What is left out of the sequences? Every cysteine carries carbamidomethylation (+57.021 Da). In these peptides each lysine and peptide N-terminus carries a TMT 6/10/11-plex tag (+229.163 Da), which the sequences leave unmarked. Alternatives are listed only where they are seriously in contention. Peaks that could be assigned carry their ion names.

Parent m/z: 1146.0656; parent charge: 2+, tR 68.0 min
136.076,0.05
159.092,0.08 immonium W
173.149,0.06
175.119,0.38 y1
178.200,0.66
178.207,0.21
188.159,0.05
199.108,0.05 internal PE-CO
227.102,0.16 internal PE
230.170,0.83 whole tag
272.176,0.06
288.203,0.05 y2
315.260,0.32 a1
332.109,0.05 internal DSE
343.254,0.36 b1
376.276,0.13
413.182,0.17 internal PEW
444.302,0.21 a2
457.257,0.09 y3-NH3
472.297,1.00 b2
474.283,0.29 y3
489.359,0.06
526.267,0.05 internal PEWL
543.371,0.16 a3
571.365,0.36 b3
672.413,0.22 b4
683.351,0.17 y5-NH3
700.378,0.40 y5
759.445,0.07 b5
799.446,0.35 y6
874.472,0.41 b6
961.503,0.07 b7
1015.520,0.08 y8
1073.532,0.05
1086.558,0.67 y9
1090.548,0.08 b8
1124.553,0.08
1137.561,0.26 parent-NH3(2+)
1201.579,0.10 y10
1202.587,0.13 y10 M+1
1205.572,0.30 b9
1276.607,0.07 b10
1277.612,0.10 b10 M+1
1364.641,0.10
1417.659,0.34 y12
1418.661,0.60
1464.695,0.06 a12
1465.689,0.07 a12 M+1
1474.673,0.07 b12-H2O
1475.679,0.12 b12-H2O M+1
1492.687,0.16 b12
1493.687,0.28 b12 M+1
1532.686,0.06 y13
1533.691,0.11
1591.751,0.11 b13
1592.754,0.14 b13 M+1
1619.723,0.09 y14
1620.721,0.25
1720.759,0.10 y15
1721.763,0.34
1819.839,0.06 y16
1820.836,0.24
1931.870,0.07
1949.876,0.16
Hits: {"LEVTSDSEDASEVPEWLR": "very high"}
Mods: only the fixed ones | Monoisotopic mass: 2290.1168 Da | Precursor mass error: -0.1 ppm | Share of listed intensity explained: 75% | Bond coverage: 15 of 17 | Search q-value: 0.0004 | Species: Mus musculus | Observed mass: 2290.117 Da

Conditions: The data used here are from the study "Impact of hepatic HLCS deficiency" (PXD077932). The sample is from Mus musculus. Recorded for this sample: run type: fraction series; material: liver; genotype: Hlcs floxed; time: 24 h fasted; tmt mix: eGFP-injected control and iCre-injected Hlcs liver knockout; fraction: 19. Protease: trypsin. Setup: Orbitrap Fusion Lumos, HCD.